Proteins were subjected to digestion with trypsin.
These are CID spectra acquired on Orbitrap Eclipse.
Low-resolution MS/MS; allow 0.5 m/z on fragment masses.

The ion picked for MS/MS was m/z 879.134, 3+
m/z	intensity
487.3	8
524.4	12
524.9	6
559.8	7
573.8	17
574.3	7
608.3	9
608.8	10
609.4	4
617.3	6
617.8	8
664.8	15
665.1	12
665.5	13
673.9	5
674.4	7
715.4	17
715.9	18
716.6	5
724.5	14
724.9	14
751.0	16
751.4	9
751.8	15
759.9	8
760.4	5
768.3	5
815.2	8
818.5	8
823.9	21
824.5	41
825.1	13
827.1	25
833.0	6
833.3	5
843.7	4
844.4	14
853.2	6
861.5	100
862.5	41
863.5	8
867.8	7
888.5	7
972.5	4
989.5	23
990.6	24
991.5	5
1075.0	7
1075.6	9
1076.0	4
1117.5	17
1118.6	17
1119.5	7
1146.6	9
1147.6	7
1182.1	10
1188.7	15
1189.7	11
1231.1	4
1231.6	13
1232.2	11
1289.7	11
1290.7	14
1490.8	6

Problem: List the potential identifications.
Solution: [+304.2071]-FHTQTAGVSLTAQQPYNNVVR, probability 0.99

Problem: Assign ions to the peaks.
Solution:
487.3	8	y4
524.4	12	b7^2
524.9	6	?
559.8	7	?
573.8	17	b8^2
574.3	7	?
608.3	9	?
608.8	10	?
609.4	4	?
617.3	6	b9^2
617.8	8	?
664.8	15	?
665.1	12	b10-18^2
665.5	13	?
673.9	5	b10^2
674.4	7	?
715.4	17	b11-18^2
715.9	18	?
716.6	5	?
724.5	14	b11^2
724.9	14	?
751.0	16	b12-18^2
751.4	9	?
751.8	15	?
759.9	8	b12^2
760.4	5	?
768.3	5	?
815.2	8	?
818.5	8	b4
823.9	21	?
824.5	41	?
825.1	13	?
827.1	25	?
833.0	6	?
833.3	5	?
843.7	4	?
844.4	14	y7-17
853.2	6	?
861.5	100	y7
862.5	41	y7+i
863.5	8	?
867.8	7	?
888.5	7	?
972.5	4	?
989.5	23	y8
990.6	24	b6
991.5	5	b6+i
1075.0	7	?
1075.6	9	?
1076.0	4	?
1117.5	17	y9
1118.6	17	?
1119.5	7	?
1146.6	9	b8
1147.6	7	b8+i
1182.1	10	b19^2
1188.7	15	y10
1189.7	11	y10+i
1231.1	4	b20^2
1231.6	13	?
1232.2	11	?
1289.7	11	y11
1290.7	14	?
1490.8	6	?

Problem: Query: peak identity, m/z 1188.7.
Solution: m/z 1188.7 represents y10, namely the last 10 residues (AQQPYNNVVR), charge 1+.

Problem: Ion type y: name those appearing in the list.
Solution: y4, y7, y8, y9, y10 and y11.

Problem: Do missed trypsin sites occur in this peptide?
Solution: Missed cleavages: none.

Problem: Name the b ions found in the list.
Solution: b4, b6, b7, b8, b9, b10, b11, b12, b19 and b20.